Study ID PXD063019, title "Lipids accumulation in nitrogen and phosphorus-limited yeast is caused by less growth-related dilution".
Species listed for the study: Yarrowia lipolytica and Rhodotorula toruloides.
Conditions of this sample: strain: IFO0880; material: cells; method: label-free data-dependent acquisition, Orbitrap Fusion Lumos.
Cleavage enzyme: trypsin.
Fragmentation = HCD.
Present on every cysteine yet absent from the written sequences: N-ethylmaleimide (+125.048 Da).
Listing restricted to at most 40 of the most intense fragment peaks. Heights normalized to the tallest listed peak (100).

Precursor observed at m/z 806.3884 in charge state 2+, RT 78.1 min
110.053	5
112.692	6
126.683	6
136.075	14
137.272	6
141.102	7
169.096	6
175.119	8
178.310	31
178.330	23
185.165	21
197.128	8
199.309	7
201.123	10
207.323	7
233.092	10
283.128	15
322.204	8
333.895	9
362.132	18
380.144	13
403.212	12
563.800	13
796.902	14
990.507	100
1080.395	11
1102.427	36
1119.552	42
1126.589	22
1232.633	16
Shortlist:
1. YSEIEPTELFPMR (prob. 90%)
Theoretical neutral mass: 1610.7650 Da | Precursor error: -1.7 ppm | Matched intensity: 46% | Backbone bonds with an ion: 5 of 12 | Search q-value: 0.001 | Neutral mass: 1610.762 Da
Identified fragments:
m/z 175.119: y1
m/z 403.212: y3
m/z 990.507: y8
m/z 1119.552: y9
m/z 1232.633: y10
m/z 380.144: b3
m/z 233.092: b2-18
m/z 362.132: b3-18
m/z 136.075: imm(Y)